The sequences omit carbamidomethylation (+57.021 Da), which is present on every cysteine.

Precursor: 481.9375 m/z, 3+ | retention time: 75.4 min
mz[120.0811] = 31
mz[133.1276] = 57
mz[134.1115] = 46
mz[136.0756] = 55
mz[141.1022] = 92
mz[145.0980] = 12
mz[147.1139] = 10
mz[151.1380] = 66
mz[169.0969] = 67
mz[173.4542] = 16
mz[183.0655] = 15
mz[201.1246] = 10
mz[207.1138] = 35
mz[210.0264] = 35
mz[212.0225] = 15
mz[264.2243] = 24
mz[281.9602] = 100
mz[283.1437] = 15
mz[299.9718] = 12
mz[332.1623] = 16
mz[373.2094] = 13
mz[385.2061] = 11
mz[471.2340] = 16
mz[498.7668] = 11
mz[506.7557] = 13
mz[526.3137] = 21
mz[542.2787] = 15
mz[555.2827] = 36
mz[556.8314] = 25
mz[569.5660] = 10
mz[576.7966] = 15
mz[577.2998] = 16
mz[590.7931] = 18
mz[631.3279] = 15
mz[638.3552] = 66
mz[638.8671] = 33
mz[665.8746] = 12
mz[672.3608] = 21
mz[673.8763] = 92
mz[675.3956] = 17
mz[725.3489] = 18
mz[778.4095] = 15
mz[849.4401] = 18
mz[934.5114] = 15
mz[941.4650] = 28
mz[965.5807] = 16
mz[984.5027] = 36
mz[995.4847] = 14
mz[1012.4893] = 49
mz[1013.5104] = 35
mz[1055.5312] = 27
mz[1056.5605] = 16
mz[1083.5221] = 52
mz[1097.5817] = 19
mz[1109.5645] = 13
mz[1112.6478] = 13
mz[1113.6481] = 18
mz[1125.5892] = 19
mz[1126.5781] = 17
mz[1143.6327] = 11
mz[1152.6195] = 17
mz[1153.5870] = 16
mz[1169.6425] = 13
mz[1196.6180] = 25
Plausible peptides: {"PAYFQR[+6.0201]PENALK[+4.0251]": 0.99}
Monoisotopic mass: 1442.7915 Da | Share of listed intensity explained: 47% | Bond coverage: 9 of 11
Fragment annotation: 120.0811 immonium F | 133.1276 y1-H2O | 134.1115 y1-NH3 | 136.0756 immonium Y | 141.1022 a2 | 151.1380 y1 | 169.0969 b2 | 264.2243 y2 | 332.1623 b3 | 385.2061 b6++ | 555.2827 b9++ | 556.8314 y9++ | 590.7931 b10++ | 638.3552 y10++ | 673.8763 y11++ | 675.3956 y6 | 849.4401 b7-NH3 | 965.5807 y8 | 995.4847 b8 | 1109.5645 b9 | 1112.6478 y9 | 1113.6481 y9 isotope

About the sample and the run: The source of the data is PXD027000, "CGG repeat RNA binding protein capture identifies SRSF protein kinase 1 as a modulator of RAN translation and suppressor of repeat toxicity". Sample species: Homo sapiens. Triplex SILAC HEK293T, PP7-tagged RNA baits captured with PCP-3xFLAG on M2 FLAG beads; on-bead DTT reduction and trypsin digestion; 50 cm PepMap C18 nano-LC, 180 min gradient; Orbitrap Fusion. Digestion: trypsin. Spectra were recorded on Orbitrap Fusion using HCD fragmentation.